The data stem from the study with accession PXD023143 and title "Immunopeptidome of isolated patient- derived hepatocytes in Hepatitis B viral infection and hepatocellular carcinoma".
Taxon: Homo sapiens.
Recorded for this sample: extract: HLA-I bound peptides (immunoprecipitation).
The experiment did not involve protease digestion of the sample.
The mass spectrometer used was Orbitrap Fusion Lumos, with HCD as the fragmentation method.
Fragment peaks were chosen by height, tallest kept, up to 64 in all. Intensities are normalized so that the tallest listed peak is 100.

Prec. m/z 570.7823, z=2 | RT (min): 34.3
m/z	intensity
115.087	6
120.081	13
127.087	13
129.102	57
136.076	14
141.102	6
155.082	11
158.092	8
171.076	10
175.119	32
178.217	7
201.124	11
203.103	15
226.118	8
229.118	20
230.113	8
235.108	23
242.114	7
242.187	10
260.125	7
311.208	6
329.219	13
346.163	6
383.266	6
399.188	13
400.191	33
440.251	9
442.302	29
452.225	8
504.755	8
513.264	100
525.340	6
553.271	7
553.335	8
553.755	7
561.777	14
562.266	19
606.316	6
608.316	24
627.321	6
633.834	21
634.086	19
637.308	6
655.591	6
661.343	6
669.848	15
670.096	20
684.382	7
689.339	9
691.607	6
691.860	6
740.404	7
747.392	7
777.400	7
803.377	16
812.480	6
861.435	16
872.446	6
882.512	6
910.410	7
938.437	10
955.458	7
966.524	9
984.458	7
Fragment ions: y1+ = 175.119, y3+ = 452.225, y5+ = 608.316, y8++ = 513.264, b6+ = 689.339, b7+ = 803.377, y1-NH3+ = 158.092, y6-NH3+ = 747.392, y7-NH3+ = 861.435, y8-NH3++ = 504.755, a2+ = 235.108, a6+ = 661.343, precursor-H2O++ = 561.777, precursor-NH3++ = 562.266, F immonium = 120.081, Y immonium = 136.076
Best match: DFNRGVNYR 99%
Modifications: none
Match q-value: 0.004
Protein match: Deoxyhypusine synthase (DHPS, P49366)
Position in protein: 35-43
Measured neutral mass: 1139.550 Da